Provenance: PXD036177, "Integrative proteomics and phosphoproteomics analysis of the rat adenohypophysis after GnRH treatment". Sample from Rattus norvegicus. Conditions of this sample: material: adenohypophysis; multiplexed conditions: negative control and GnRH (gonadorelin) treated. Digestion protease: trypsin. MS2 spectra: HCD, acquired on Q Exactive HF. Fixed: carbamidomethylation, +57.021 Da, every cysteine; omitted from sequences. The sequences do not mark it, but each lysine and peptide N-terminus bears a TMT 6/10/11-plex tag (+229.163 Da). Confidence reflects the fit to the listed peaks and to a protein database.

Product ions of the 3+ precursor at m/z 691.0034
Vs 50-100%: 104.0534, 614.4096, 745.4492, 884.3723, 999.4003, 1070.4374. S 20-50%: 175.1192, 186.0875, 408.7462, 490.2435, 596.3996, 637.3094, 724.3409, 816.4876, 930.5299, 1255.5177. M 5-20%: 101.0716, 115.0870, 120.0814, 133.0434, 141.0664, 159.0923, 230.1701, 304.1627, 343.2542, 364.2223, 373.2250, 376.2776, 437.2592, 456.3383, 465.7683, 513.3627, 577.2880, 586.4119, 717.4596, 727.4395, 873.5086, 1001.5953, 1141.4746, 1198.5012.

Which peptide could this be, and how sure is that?
1) LLGTMAGGAADCSFWER, probability 99%

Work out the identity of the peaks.
104.0534	imm(M)
120.0814	imm(F)
133.0434	imm(C(cam))
159.0923	imm(W)
175.1192	y(1)
186.0875	internal-AGG
230.1701	intact tag
304.1627	y(2)
343.2542	b(1)
456.3383	b(2)
490.2435	y(3)
513.3627	b(3)
586.4119	a(4)
596.3996	b(4)-H2O
614.4096	b(4)
637.3094	y(4)
724.3409	y(5)
727.4395	b(5)-H2O
745.4492	b(5)
816.4876	b(6)
873.5086	b(7)
884.3723	y(6)
930.5299	b(8)
999.4003	y(7)
1070.4374	y(8)
1141.4746	y(9)
1198.5012	y(10)
1255.5177	y(11)

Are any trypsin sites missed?
None were missed.

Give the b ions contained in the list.
b1, b2, b3, b4, b5, b6, b7 and b8.

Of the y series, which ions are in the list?
y1, y2, y3, y4, y5, y6, y7, y8, y9, y10 and y11.